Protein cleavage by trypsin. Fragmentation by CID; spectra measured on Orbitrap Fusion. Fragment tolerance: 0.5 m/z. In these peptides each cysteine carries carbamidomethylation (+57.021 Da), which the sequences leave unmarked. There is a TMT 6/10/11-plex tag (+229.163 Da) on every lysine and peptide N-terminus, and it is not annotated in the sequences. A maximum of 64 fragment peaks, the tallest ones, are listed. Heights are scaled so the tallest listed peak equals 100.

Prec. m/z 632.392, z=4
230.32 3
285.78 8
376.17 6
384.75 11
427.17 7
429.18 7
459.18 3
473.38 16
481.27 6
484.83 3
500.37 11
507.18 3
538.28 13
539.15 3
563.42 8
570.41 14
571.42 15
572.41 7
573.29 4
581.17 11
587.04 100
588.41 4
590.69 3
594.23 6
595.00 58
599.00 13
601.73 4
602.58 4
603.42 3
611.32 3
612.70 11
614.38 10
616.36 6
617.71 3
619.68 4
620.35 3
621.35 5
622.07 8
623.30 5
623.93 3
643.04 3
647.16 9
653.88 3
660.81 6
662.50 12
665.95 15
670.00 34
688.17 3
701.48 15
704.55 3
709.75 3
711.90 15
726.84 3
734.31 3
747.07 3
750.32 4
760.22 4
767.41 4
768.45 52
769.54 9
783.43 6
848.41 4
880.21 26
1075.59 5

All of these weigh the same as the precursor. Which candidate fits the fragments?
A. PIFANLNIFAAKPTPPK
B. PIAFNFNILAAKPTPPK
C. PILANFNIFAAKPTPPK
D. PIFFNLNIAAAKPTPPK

(D)

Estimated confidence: almost certain, 99%
Peak identities:
b8(2+) 595.00
y5 768.45
y9(2+) 670.00
b12(2+) 880.21
y2 473.38
b11(2+) 701.48
b10(2+) 665.95
y3 570.41
b7(2+) 538.28
y7(2+) 599.00
y5(2+) 384.75
y5+i 769.54
y1 376.17
b7 1075.59
b5 848.41